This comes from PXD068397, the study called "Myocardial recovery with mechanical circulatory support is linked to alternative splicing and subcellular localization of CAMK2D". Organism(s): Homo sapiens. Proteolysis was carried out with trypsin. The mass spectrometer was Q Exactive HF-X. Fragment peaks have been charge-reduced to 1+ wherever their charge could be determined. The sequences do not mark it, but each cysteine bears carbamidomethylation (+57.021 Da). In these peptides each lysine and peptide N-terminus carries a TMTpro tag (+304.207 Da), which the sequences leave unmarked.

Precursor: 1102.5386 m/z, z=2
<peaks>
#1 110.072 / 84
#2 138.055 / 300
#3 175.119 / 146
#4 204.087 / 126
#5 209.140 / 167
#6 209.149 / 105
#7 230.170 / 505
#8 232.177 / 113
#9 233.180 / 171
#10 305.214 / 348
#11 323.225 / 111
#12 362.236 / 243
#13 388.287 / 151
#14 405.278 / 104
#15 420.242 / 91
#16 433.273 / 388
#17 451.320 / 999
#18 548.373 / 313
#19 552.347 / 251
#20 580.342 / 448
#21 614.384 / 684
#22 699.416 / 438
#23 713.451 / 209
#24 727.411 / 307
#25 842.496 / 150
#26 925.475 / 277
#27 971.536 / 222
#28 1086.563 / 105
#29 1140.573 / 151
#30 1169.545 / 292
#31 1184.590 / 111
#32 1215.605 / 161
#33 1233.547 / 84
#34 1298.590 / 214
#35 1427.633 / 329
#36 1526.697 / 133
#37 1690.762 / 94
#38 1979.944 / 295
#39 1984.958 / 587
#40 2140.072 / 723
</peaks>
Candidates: {"GAFFM[Oxidation]DEDEEVYK": "99%"}
Formula: C87[13C]14H148N16[15N]4O32S
Precursor mass error: -0.6 ppm
Share of listed intensity explained: 60%
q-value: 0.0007
Protein match: Microfibrillar-associated protein 1 (MFAP1, P55081)
Residues: 345-357
Species: Homo sapiens
Observed mass: 2203.063 Da
Identified fragments: whole tag (305.21), b1 (362.24), a2 (405.28), b2 (433.27), y1 (451.32), a3 (552.35), b3 (580.34), y2 (614.38), a4 (699.42), y3 (713.45), b4 (727.41), y4 (842.50), b6-CH4SO (925.48), y5 (971.54), y6 (1086.56), b8-CH4SO (1169.55), y7 (1215.61), b8 (1233.55), b9-CH4SO (1298.59), b10-CH4SO (1427.63), b11-CH4SO (1526.70)